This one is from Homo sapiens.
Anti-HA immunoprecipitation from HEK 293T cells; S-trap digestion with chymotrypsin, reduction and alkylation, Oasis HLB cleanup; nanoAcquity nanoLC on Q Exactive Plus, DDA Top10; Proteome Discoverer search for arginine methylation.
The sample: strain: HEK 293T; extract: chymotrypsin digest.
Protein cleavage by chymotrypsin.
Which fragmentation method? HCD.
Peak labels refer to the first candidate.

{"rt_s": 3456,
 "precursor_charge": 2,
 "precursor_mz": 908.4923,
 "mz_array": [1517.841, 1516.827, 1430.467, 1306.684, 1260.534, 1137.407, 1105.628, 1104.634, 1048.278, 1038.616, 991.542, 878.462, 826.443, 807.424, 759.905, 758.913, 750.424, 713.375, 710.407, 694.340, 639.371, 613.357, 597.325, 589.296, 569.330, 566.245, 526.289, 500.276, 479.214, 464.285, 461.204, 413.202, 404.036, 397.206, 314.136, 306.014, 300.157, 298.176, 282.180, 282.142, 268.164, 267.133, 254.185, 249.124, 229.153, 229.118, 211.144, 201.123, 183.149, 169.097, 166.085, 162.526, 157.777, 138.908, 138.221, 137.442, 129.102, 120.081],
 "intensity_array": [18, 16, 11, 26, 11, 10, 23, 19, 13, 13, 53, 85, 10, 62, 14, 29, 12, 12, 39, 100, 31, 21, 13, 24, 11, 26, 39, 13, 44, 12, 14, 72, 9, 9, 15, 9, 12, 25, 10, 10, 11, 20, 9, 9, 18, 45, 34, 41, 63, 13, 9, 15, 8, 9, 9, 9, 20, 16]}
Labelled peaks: 120.081 imm F, 166.085 y1, 169.097 int(AP), 183.149 int(PI-28), 201.123 a2, 211.144 int(PI), 229.118 b2, 249.124 y2-18, 267.133 y2, 268.164 int(VAP), 282.142 b3-18, 282.180 int(API), 298.176 int(PIS), 300.157 b3, 314.136 int(PDT), 397.206 b4, 413.202 int(PISD), 461.204 y4-18, 479.214 y4, 526.289 int(PISDI), 566.245 y5, 569.330 a6, 597.325 b6, 639.371 int(PISDII), 694.340 y6, 758.913 y14^2+, 807.424 y7, 878.462 y8, 991.542 y9, 1104.634 y10, 1105.628 y10 iso1, 1306.684 y12, 1516.827 y14, 1517.841 y14 iso1
Leading candidate: EVAPISDIIAIKSPDTF (firm)
Mods: none | Calculated monoisotopic mass: 1814.9666 Da | Mass error: +1.9 ppm | Explained intensity: 76% | Cleavages seen: 14 of 16 | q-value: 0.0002 | Protein match: Electron transfer flavoprotein subunit alpha, mitochondrial (ETFA, P13804) | Location: 128-144 | Neutral mass: 1814.970 Da